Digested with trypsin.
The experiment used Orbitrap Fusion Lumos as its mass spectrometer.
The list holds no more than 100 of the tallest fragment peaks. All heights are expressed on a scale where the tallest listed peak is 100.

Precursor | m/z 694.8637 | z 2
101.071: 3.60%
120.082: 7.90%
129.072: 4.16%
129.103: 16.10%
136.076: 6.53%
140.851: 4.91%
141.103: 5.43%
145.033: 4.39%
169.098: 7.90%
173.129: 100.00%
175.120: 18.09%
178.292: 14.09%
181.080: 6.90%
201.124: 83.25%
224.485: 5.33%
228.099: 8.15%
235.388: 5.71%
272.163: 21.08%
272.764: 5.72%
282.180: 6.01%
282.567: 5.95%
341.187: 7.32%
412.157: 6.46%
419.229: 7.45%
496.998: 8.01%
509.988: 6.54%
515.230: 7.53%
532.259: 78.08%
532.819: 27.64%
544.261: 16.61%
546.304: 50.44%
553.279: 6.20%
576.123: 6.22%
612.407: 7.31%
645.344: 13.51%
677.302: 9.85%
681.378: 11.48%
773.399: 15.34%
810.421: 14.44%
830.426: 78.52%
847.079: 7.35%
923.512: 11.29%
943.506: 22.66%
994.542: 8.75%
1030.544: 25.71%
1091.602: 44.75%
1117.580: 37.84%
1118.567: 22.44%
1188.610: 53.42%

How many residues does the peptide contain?
It has 13 residues.

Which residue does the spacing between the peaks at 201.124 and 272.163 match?
The residue matching the gap of 71.039 is alanine (A), residue mass 71.037.

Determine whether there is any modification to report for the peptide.
Yep: deamidation on Q12.

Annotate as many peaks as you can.
101.07: imm(Q), 173.13: a2, 175.12: y1, 201.12: b2, 272.16: b3, 341.19: b4-H2O, 515.23: y4-NH3, 532.26: y4, 645.34: y5, 773.40: y6, 830.43: y7, 943.51: y8, 1030.54: y9, 1117.58: y10, 1188.61: y11

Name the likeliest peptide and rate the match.
1) TVASSLGQIPMQ(deam)R [95%]

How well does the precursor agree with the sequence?
The calculated m/z equals 694.8638; accordingly, the error equals -0.1 ppm.

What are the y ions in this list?
y1, y4, y5, y6, y7, y8, y9, y10 and y11.

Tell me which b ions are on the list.
b2 and b3.